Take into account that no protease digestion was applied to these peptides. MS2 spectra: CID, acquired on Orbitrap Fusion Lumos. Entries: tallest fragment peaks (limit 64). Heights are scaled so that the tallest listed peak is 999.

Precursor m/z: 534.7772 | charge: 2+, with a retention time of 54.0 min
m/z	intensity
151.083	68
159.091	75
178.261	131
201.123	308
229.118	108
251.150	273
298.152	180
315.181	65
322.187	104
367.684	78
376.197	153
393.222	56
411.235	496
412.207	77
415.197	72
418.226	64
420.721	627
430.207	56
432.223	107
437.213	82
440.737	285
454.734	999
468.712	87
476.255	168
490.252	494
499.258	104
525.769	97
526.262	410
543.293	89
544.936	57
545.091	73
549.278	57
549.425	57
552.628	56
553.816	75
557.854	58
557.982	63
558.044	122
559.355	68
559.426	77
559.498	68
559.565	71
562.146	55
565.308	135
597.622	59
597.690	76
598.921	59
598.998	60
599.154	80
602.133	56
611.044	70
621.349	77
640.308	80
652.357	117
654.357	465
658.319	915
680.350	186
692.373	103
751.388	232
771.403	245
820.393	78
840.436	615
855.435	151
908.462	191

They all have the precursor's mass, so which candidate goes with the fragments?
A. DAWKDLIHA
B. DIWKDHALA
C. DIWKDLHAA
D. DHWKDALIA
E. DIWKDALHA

Best fit: C

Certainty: almost certain, 99%
Labelled peaks: 298.152: y3, 411.235: y4, 526.262: y5, 654.357: y6, 840.436: y7, 420.721: y7++, 229.118: b2, 415.197: b3, 543.293: b4, 658.319: b5, 771.403: b6, 908.462: b7, 454.734: b7++, 490.252: b8++, 393.222: y4-H2O, 412.207: y7-NH3++, 640.308: b5-H2O, 201.123: a2, 525.769: precursor-H2O++, 251.150: int LH, 315.181: int WK, 322.187: int LHA, 430.207: int WKD, 437.213: int DLHA, 159.091: immonium W